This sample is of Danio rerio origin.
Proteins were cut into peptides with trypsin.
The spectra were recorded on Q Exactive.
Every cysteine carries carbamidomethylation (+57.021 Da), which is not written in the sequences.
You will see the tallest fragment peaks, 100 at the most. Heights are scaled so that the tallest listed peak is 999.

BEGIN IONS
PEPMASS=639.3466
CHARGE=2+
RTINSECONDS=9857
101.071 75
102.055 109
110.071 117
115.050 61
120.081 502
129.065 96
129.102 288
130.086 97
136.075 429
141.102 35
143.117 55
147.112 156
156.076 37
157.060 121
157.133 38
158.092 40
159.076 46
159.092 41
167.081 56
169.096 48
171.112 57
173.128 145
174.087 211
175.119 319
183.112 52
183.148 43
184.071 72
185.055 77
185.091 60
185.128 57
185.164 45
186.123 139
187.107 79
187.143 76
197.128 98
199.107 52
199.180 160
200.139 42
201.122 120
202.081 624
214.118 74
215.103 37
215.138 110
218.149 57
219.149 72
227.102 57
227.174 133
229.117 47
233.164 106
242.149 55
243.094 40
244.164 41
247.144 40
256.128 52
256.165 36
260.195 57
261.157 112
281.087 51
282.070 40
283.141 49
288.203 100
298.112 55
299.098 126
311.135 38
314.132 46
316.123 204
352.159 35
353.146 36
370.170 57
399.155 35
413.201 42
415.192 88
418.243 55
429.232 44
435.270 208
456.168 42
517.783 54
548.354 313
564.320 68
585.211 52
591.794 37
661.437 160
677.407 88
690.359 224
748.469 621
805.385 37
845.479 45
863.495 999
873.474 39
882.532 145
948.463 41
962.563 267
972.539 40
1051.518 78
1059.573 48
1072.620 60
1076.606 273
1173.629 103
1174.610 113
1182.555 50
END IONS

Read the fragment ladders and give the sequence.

Precursor (2+) at m/z 639.3466: neutral mass 1276.679 Da.

The y ladder begins at 19.018 (water plus a proton) and is read from the C-terminus:
y1 175.119: +156.101 = R
y2 288.203: +113.084 = L/I
y3 435.270: +147.067 = F
y4 548.354: +113.084 = L/I
y5 661.437: +113.083 = L/I
y6 748.469: +87.032 = S
y7 863.495: +115.026 = D
y8 962.563: +99.068 = V
y9 1076.606: +114.043 = N
Taking the last y ion from MH+ leaves 201.08 = a gap consistent with N + S

b series, N-terminal residue first, counted from a proton (1.007):
b2 202.081: +201.074 = a gap consistent with N + S
b3 316.123: +114.042 = N
b4 415.192: +99.069 = V

That gives (201.074 Da)NVDSLLFLR; these steps do not settle the rest. Leu and Ile weigh the same, so both are written L.

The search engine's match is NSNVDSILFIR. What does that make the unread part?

201.074 Da is NS, whose residues add up to 201.075.
Its calculated mass is 1276.678 Da, and the precursor gives 1276.679.

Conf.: 99%
Marked peaks:
863.495  y7
202.081  b2
748.469  y6
120.081  immonium F
175.119  y1
548.354  y4
1076.606  y9
962.563  y8
174.087  a2
435.270  y3
316.123  b3
199.180  int. IL-CO
661.437  y5
173.128  int. SI-CO
186.123  int. NV-CO
227.174  int. IL
299.098  b3-NH3
201.122  int. SI
261.157  int. LF
233.164  int. LF-CO
288.203  y2
415.192  b4
187.107  int. VD-CO
185.055  b2-NH3
214.118  int. NV
184.071  b2-H2O
418.243  y3-NH3
298.112  b3-H2O
183.112  int. SI-H2O
1059.573  y9-NH3
845.479  y7-H2O
429.232  int. DSIL
158.092  y1-NH3
215.103  int. VD